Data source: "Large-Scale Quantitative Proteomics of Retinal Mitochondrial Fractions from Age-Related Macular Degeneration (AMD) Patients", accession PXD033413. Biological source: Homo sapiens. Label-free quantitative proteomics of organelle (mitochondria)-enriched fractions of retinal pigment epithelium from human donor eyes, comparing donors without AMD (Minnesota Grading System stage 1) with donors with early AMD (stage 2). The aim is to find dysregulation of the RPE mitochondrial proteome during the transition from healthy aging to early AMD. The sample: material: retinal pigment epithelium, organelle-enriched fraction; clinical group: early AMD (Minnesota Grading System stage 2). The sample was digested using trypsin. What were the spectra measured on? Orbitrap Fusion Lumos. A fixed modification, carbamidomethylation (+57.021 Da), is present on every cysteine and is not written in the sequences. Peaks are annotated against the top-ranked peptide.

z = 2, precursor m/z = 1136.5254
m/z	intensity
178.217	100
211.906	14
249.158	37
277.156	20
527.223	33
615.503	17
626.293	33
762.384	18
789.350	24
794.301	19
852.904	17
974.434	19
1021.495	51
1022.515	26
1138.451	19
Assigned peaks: y(8) 1021.495, b(2) +IY 277.156, b(10) 1138.451, y(14)-H2O 2+ 852.904, a(2) 249.158, internal PYHE 527.223, internal PYHEV 626.293
Possible peptides:
  IYGSEEDLCALPYHEVYTI	weak, 60%
Precursor neutral mass: 2271.036 Da